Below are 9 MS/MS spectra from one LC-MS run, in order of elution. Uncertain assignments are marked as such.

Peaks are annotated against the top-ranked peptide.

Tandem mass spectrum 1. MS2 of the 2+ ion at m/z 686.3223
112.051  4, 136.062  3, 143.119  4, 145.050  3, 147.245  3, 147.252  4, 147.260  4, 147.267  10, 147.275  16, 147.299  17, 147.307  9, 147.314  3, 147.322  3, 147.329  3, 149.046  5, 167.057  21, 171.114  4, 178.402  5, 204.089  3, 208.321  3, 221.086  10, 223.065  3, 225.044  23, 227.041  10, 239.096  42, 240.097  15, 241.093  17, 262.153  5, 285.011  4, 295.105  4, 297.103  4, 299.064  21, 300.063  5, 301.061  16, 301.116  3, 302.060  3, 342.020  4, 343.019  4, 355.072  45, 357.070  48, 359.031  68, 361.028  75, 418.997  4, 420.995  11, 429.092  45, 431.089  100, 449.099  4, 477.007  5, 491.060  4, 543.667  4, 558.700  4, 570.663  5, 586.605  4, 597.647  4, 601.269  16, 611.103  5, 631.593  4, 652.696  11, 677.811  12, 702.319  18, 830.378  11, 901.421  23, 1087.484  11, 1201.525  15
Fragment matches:
262.153: y2 +SR
702.319: y6
830.378: y7 +Q
901.421: y8 +A
1087.484: y10 +GE
1201.525: y11 +N
601.269: y11++
171.114: b2 +AV
143.119: a2
677.811: precursor-NH3++
Best hit: AVNGEAQSSHESR (confidence 0.75) / something unlisted (confidence 0.25)

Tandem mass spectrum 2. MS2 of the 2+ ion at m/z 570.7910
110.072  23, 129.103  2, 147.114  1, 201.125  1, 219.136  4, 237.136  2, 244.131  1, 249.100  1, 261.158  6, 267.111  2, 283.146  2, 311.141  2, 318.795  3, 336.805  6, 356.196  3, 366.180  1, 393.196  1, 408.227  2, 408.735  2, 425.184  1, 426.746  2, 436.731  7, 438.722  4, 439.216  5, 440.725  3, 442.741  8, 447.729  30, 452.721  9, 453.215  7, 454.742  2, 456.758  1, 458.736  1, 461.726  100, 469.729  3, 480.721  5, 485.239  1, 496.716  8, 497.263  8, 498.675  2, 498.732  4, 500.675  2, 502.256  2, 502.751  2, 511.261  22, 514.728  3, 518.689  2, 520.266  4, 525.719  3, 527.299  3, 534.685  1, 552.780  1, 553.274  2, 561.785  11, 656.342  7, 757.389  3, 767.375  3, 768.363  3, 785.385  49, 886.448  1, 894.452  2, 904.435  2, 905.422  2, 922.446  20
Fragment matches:
219.136: y2 +VT
356.196: y3 +H
485.239: y4 +E
527.299: b4
656.342: b5 +E
785.385: b6 +E
393.196: b6++
922.446: b7 +H
461.726: b7++
511.261: b8++ +V
201.125: y2-H2O
767.375: b6-H2O
768.363: b6-NH3
904.435: b7-H2O
905.422: b7-NH3
452.721: b7-H2O++
453.215: b7-NH3++
502.256: b8-H2O++
502.751: b8-NH3++
757.389: a6
894.452: a7
561.785: precursor-H2O++
237.136: HV internal
249.100: EH-H2O internal
267.111: EH internal
366.180: EHV internal
110.072: imm. H
Best hit: QRLEEEHVT (confidence 0.99)

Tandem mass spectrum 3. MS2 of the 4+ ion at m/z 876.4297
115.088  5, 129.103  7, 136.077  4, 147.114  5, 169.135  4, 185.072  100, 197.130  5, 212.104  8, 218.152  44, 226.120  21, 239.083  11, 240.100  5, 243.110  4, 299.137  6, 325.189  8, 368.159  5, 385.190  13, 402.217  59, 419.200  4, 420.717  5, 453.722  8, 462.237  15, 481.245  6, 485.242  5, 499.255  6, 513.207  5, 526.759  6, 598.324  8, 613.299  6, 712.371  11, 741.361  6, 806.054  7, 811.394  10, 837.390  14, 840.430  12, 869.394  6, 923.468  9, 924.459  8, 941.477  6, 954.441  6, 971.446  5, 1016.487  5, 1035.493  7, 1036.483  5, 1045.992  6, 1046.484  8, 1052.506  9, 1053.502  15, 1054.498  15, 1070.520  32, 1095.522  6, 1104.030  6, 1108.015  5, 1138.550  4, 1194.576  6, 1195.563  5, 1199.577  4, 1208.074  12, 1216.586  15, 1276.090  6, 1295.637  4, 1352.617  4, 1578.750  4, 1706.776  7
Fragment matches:
147.114: y1 +K
218.152: y2 +A
1194.576: y9
924.459: y15++
197.130: b2 +VP
485.242: b5 +NSS
598.324: b6 +L
712.371: b7 +N
840.430: b8 +Q
941.477: b9 +T
1070.520: b10 +E
1295.637: b12 +PQ
129.103: y1-H2O
1045.992: y18-H2O++
1046.484: y18-NH3++
923.468: b9-H2O
1052.506: b10-H2O
1053.502: b10-NH3
1095.522: b21-H2O++
169.135: a2
299.137: PNS internal
325.189: PQV internal
499.255: EQQL internal
613.299: PNSSLN internal
136.077: imm. Y
1054.498: b10-NH3 13C
Best hit: VPNSSLNQTEPQVSSSHNLTSTEEQQLYWAK (confidence 0.40) / something unlisted (confidence 0.60)

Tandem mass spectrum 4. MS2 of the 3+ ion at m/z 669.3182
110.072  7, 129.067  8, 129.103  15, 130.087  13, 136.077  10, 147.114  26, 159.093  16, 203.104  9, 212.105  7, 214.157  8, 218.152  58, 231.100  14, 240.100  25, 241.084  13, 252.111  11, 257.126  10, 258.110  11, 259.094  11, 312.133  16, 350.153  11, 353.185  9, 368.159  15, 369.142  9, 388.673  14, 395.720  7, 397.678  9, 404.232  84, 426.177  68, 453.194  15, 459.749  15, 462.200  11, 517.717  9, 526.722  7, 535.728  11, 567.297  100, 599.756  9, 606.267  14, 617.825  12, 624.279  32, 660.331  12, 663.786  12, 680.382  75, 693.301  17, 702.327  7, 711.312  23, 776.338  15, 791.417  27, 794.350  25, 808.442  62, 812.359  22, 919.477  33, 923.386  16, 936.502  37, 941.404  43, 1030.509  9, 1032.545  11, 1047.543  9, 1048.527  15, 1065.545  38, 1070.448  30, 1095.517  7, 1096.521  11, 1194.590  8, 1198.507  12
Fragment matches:
147.114: y1 +K
218.152: y2 +A
404.232: y3 +W
567.297: y4 +Y
680.382: y5 +L
808.442: y6 +Q
936.502: y7 +Q
1065.545: y8 +E
1194.590: y9 +E
312.133: b3 +SSH
426.177: b4 +N
624.279: b6 +PT
711.312: b7 +S
812.359: b8 +T
941.404: b9 +E
1070.448: b10 +E
535.728: b10++
1198.507: b11 +Q
599.756: b11++
663.786: b12++ +Q
129.103: y1-H2O
130.087: y1-NH3
791.417: y6-NH3
919.477: y7-NH3
1047.543: y8-H2O
1048.527: y8-NH3
606.267: b6-H2O
693.301: b7-H2O
794.350: b8-H2O
397.678: b8-H2O++
923.386: b9-H2O
462.200: b9-H2O++
526.722: b10-H2O++
203.104: TE-CO internal
212.105: NP internal
231.100: TE internal
240.100: EQ-H2O internal
241.084: EE-H2O internal
252.111: HN internal
257.126: QQ internal
258.110: EQ internal
259.094: EE internal
350.153: YW internal
110.072: imm. H
136.077: imm. Y
159.093: imm. W
Best hit: SSHNPTSTEEQQLYWAK (confidence 0.99)

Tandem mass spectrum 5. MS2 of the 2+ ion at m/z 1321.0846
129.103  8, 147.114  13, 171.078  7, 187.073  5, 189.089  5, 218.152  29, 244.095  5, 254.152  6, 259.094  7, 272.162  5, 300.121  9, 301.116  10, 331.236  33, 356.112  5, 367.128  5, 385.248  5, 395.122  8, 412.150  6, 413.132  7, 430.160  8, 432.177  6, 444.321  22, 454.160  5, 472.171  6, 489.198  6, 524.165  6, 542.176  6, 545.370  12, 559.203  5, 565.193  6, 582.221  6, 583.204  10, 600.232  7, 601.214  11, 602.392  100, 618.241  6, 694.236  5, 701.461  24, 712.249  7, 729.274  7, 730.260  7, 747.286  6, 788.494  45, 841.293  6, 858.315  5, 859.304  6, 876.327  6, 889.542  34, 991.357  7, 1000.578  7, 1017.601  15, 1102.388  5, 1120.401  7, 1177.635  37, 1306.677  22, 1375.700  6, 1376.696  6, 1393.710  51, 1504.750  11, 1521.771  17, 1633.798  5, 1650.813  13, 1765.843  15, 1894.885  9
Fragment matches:
147.114: y1 +K
218.152: y2 +A
331.236: y3 +L
444.321: y4 +L
545.370: y5 +T
602.392: y6 +G
701.461: y7 +V
788.494: y8 +S
889.542: y9 +T
1017.601: y10 +Q
1177.635: y11 +C[Carbamidomethyl]
1306.677: y12 +E
1393.710: y13 +S
1521.771: y14 +Q
1650.813: y15 +E
1765.843: y16 +D
1894.885: y17 +E
189.089: b2 +ST
432.177: b4 +EN
489.198: b5 +G
618.241: b6 +E
747.286: b7 +E
876.327: b8 +E
991.357: b9 +D
1120.401: b10 +E
129.103: y1-H2O
1000.578: y10-NH3
1375.700: y13-H2O
1376.696: y13-NH3
1504.750: y14-NH3
1633.798: y15-NH3
171.078: b2-H2O
300.121: b3-H2O
472.171: b5-NH3
600.232: b6-H2O
601.214: b6-NH3
729.274: b7-H2O
730.260: b7-NH3
858.315: b8-H2O
859.304: b8-NH3
1102.388: b10-H2O
187.073: GE internal
244.095: EN internal
254.152: GTL-H2O internal
259.094: EE internal
272.162: GTL internal
301.116: ENG internal
385.248: GTLL internal
430.160: ENGE internal
Best hit: STENGEEEDEQSEC[Carbamidomethyl]QTSVGTLLAK (confidence 0.99)

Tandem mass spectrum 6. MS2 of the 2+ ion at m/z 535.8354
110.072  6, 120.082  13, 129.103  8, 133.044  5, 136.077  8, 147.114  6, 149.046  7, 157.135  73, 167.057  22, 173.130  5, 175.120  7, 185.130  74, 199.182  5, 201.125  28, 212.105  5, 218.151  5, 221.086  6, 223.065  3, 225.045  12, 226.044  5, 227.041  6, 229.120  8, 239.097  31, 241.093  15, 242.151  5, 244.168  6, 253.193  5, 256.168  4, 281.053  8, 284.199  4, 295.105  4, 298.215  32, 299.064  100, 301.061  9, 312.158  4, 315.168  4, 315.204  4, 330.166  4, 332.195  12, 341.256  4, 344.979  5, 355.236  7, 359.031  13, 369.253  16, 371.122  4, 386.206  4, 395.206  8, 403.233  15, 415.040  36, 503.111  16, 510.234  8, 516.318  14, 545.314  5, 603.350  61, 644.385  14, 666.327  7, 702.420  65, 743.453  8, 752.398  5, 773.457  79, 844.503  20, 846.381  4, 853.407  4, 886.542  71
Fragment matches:
147.114: y1 +K
244.168: y2 +P
516.318: y4 +K[Carbamidomethyl]S
603.350: y5 +S
773.457: y7 +GL
886.542: y8 +I
185.130: b2 +AL
298.215: b3 +I
355.236: b4 +G
129.103: y1-H2O
157.135: a2
284.199: LIG internal
Best hit: ALIGLSK[Carbamidomethyl]SPK (confidence 0.75) / something unlisted (confidence 0.25)

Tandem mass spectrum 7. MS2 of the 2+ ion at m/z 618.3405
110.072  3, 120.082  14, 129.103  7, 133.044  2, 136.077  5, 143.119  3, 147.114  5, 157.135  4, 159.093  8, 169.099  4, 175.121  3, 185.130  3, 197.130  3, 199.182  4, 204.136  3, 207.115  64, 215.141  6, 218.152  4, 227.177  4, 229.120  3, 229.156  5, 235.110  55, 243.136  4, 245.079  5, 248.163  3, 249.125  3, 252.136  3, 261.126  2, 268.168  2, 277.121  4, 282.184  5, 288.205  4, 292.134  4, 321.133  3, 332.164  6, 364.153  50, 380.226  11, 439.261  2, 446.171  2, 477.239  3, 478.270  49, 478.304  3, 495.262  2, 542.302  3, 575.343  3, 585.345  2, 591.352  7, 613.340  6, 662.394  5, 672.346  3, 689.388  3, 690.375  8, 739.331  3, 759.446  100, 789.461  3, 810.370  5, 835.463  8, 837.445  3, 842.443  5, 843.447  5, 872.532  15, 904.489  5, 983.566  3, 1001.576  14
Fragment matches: none made
Best hit: unassigned

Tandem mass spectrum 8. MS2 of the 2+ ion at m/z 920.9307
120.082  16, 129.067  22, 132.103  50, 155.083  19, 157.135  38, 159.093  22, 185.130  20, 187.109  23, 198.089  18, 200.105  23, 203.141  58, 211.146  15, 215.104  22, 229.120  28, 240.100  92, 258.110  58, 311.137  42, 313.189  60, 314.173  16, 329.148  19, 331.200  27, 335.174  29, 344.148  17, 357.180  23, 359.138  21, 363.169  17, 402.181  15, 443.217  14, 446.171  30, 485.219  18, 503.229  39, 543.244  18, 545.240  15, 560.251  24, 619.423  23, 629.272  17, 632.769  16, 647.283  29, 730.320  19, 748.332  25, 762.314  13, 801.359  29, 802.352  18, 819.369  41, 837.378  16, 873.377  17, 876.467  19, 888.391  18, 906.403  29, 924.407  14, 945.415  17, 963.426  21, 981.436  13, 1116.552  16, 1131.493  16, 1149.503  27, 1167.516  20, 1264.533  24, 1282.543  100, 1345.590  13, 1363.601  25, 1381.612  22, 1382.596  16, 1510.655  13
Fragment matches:
132.103: y1 +L
203.141: y2 +A
331.200: y3 +Q
363.169: b4
837.378: b10
924.407: b11 +S
981.436: b12 +G
1167.516: b13 +W
1282.543: b14 +D
1381.612: b15 +V
1510.655: b16 +E
185.130: y2-H2O
313.189: y3-H2O
314.173: y3-NH3
443.217: y4-NH3
198.089: b3-H2O
402.181: b5-H2O
503.229: b6-H2O
560.251: b7-H2O
647.283: b8-H2O
748.332: b9-H2O
819.369: b10-H2O
906.403: b11-H2O
963.426: b12-H2O
1149.503: b13-H2O
1264.533: b14-H2O
1363.601: b15-H2O
335.174: a4
187.109: DV-CO internal
200.105: QA internal
215.104: DV internal
229.120: VE internal
240.100: EQ-H2O internal
258.110: EQ internal
311.137: EQA-H2O internal
329.148: EQA internal
344.148: DVE internal
357.180: VEQ internal
359.138: GWD internal
446.171: SGWD internal
120.082: imm. F
159.093: imm. W
Best hit: GTGFGTGSTASGWDVEQAL (confidence 0.99)

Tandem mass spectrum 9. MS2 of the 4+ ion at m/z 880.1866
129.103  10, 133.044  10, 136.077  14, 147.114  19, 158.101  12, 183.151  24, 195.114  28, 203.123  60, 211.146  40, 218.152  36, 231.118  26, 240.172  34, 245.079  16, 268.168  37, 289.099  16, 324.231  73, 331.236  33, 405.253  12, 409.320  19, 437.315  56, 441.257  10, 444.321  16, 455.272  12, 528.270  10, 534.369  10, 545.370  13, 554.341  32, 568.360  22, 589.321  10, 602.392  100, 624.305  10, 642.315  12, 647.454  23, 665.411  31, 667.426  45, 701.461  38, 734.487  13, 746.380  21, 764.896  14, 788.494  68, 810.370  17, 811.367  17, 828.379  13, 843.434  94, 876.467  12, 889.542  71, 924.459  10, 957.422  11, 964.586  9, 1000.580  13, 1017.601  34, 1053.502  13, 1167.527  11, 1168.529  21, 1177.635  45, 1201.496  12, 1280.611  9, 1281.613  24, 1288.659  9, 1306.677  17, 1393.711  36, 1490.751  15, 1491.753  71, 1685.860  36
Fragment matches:
147.114: y1 +K
218.152: y2 +A
331.236: y3 +L
444.321: y4 +L
545.370: y5 +T
602.392: y6 +G
701.461: y7 +V
788.494: y8 +S
889.542: y9 +T
1017.601: y10 +Q
1177.635: y11 +C[Carbamidomethyl]
589.321: y11++
1306.677: y12 +E
1393.711: y13 +S
231.118: b2 +MV
441.257: b4 +PL
554.341: b5 +L
667.426: b6 +L
129.103: y1-H2O
1000.580: y10-NH3
1288.659: y12-H2O
203.123: a2
183.151: PL-CO internal
211.146: PL internal
245.079: ED internal
289.099: C[Carbamidomethyl]Q internal
324.231: PLL internal
437.315: PLLL internal
528.270: PLSTE internal
534.369: PLLLP internal
642.315: PLSTEN internal
647.454: PLLLPL internal
133.044: imm. C(cam)
Best hit: MVPLLLPLSTENGEEEDEQSEC[Carbamidomethyl]QTSVGTLLAK (confidence 0.99)

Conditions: The sample originates from Sus scrofa domesticus. Experimental condition: strain: IPEC-J2; material: cells; genotype: overexpression of Flag-BIRC6-236aa; treatment: TGEV infection; dose: 1 MOI; time: 12 h after infection. The peptides result from digestion with trypsin. Recorded with HCD fragmentation (instrument: Orbitrap Fusion Lumos).